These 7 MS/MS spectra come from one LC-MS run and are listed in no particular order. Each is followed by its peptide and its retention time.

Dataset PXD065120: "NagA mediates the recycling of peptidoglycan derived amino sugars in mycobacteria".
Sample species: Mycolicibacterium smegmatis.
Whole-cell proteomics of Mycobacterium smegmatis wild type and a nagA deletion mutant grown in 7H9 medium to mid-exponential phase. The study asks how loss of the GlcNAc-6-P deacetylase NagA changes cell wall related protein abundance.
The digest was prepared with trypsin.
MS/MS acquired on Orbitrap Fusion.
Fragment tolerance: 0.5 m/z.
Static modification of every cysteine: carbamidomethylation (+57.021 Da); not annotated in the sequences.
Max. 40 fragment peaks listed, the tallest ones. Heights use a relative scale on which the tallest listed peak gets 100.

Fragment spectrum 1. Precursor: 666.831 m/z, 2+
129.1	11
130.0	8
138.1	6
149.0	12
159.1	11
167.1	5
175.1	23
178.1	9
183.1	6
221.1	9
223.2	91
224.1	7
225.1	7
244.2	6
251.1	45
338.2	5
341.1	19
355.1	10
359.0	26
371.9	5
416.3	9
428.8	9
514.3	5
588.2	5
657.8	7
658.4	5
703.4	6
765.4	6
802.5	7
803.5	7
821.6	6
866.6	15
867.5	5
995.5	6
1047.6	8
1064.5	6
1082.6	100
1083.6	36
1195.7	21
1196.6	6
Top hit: HISETGGFSLER
Probability correct: 0.99
Ion assignments: 1082.6 y10 | 223.2 a2 | 251.1 b2 | 1083.6 y10 iso1 | 175.1 y1 | 1195.7 y11 | 866.6 y8 | 355.1 y6^2 | 995.5 y9 | 1064.5 y10-18 | 765.4 y7 | 1196.6 y11 iso1 | 867.5 y8 iso1 | 338.2 b3
tR = 35.7 min

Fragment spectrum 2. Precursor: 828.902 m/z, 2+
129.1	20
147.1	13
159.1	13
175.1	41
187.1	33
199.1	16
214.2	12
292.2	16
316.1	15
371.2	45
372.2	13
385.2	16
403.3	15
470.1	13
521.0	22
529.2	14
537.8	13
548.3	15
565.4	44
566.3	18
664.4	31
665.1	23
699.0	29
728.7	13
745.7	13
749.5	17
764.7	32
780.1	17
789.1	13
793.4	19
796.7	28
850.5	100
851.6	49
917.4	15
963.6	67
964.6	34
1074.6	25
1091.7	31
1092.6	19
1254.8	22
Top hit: ADESYQIGEVGHPVR
Probability correct: 0.99
Ion assignments: 850.5 y8 | 963.6 y9 | 851.6 y8 iso1 | 371.2 y3 | 565.4 y5 | 175.1 y1 | 964.6 y9 iso1 | 187.1 b2 | 1091.7 y10 | 664.4 y6 | 1074.6 y10-17 | 1254.8 y11 | 1092.6 b10 | 793.4 y7 or y14^2 | 385.2 b4-18 | 548.3 b5-18 | 316.1 b3 | 403.3 b4 | 372.2 y3 iso1 | 159.1 a2
tR = 35.8 min

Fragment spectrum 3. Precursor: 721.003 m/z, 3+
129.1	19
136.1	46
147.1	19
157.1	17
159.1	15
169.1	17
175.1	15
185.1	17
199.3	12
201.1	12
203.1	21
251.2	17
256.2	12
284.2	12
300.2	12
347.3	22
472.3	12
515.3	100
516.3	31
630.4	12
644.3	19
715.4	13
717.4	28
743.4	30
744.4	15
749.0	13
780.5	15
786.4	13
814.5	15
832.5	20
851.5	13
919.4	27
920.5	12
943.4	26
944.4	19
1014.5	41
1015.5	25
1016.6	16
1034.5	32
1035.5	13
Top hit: YDLDHVAEALDSDSDPASLK
Probability correct: 0.99
Ion assignments: 515.3 y5 | 136.1 Y immonium | 1014.5 b9 | 1034.5 y10 | 516.3 y5 iso1 | 743.4 b6 | 717.4 y7 | 919.4 y9 | 943.4 b8 | 1015.5 b9 iso1 | 347.3 y3 | 832.5 y8 | 644.3 b5 | 944.4 b8 iso1 | 129.1 y1-18 | 147.1 y1 | 251.2 a2 | 814.5 b7 or y8-18 | 744.4 b6 iso1 | 786.4 a7 | 1035.5 y10 iso1 | 630.4 y6 | 920.5 y9 iso1 | 472.3 b8^2
tR = 80.8 min

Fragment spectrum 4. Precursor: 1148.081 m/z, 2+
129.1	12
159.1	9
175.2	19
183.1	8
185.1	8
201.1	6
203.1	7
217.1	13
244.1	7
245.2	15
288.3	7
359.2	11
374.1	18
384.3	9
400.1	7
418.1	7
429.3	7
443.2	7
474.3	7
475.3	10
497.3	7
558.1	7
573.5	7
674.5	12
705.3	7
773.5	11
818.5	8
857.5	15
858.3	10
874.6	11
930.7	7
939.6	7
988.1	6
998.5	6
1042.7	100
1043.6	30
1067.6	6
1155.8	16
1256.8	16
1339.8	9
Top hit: SDNTPFETM[Oxidation]TLPATVTATLLR
Probability correct: 0.99
Ion assignments: 1042.7 y10 | 1043.6 y10 iso1 | 175.2 y1 or a2 | 1256.8 y12 | 1155.8 y11 | 674.5 y6 | 773.5 y7 | 874.6 y8 | 384.3 y3-17 | 185.1 b2-18 | 939.6 y17^2 | 930.7 y17-18^2 | 400.1 b4-18 | 573.5 y5 | 203.1 b2 | 288.3 y2 | 418.1 b4 | 497.3 b5-18
tR = 103.4 min

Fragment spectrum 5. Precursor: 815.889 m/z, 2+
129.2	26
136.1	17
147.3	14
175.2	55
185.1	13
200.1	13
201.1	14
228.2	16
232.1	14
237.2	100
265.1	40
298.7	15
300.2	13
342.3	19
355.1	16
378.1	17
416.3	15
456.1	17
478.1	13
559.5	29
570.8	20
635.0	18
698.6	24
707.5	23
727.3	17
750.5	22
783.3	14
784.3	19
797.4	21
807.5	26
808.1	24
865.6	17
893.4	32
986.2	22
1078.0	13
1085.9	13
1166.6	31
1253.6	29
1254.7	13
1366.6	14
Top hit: TYLSGSEADYQAAVR
Probability correct: 0.99
Ion assignments: 237.2 a2 | 175.2 y1 | 265.1 b2 | 893.4 y8 | 1166.6 y11 | 1253.6 y12 | 707.5 y6 | 136.1 Y immonium | 378.1 b3 | 416.3 y4 | 1366.6 y13 | 1254.7 y12 iso1
tR = 48.1 min

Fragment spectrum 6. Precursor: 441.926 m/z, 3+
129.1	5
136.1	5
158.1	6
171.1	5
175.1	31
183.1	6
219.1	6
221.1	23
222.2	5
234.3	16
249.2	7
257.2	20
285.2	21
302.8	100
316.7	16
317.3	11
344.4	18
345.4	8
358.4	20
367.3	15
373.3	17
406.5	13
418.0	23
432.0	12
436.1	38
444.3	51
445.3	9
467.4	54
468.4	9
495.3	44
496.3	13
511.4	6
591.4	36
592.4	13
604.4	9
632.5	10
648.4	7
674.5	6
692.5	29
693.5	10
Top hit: AGRPIHTFAVVR
Probability correct: 0.99
Ion assignments: 467.4 b9-18^2 or a5 | 444.3 y4 | 495.3 b5 | 436.1 precursor-18^3 | 591.4 y5 | 175.1 y1 | 692.5 y6 | 285.2 b3 | 358.4 b7-18^2 | 257.2 a3 or y2-17 | 373.3 y3 | 316.7 b6^2 | 367.3 b7^2 | 406.5 y7-18^2 | 592.4 y5 iso1 | 496.3 b5 iso1 | 432.0 b8-18^2 | 693.5 y6 iso1 | 632.5 b6 | 445.3 y4 iso1 | 674.5 y6-18 | 158.1 y1-17 | 511.4 y9-18^2 | 129.1 b2
tR = 27.4 min

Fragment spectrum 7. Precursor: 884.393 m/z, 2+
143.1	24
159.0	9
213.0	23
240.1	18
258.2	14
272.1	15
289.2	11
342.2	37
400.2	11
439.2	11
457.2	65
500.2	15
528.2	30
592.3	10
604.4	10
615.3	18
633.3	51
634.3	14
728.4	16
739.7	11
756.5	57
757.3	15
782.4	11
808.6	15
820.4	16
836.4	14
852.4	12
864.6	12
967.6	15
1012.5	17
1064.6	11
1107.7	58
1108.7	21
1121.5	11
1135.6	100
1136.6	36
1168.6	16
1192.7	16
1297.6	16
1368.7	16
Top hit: AAEQAERPGGPAPDEDAS
Probability correct: 0.99
Ion assignments: 1135.6 b12 | 1107.7 a12 | 756.5 b7 | 633.3 y6 | 1136.6 b12 iso1 | 143.1 b2 | 615.3 y6-18 | 1012.5 y11 | 1297.6 y13 | 1368.7 y14 | 1168.6 y12 | 728.4 a7 | 757.3 b7 iso1 | 967.6 b10 | 272.1 b3 | 836.4 b8-17 | 634.3 y6 iso1 | 1064.6 b11 | 400.2 b4
tR = 23.9 min